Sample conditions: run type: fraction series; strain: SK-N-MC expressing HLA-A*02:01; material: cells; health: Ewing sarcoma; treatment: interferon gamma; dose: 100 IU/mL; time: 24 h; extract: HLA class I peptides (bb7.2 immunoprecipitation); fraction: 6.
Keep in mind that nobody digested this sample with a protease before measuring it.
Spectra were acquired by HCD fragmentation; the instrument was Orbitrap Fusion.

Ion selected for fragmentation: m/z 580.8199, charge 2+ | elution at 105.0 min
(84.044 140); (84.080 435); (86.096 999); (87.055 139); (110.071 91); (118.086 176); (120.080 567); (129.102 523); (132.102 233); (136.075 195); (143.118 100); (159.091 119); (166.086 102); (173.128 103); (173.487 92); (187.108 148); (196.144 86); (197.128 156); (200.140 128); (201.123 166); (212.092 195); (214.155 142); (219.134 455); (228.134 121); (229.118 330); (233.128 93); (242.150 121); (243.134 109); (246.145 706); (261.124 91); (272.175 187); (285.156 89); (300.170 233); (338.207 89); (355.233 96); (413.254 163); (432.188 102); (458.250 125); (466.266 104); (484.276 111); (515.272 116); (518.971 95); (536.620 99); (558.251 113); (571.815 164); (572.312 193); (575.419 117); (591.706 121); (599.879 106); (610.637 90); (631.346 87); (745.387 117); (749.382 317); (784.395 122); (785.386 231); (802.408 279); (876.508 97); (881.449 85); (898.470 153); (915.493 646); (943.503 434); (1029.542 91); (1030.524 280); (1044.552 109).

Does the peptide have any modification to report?
No.

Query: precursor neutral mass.
Mass (neutral) 1159.625 Da, computed as (m/z − 1.00728) × 2.

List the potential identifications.
QLLEFNGINL
Confidence: 0.99

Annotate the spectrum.
imm(E-H2O)	84.044
imm(L/I)	86.096
imm(N)	87.055
imm(F)	120.080
y1	132.102
a2	214.155
y2-H2O	228.134
y2-NH3	229.118
b2	242.150
int LE	243.134
y2	246.145
int NGI	285.156
b3-NH3	338.207
b3	355.233
b4-H2O	466.266
b4	484.276
p-H2O(2+)	571.815
p-H2O(2+) 13C	572.312
b5	631.346
b6	745.387
b7-H2O	784.395
b7-NH3	785.386
b7	802.408
b8-NH3	898.470
b8	915.493
b9	1029.542

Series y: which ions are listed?
y1 and y2.

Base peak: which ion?
mz=86.096; ion=imm(L/I); description=the immonium ion of leucine or isoleucine

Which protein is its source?
Disks large homolog 5 (DLG5, Q8TDM6), residues 1393 to 1402.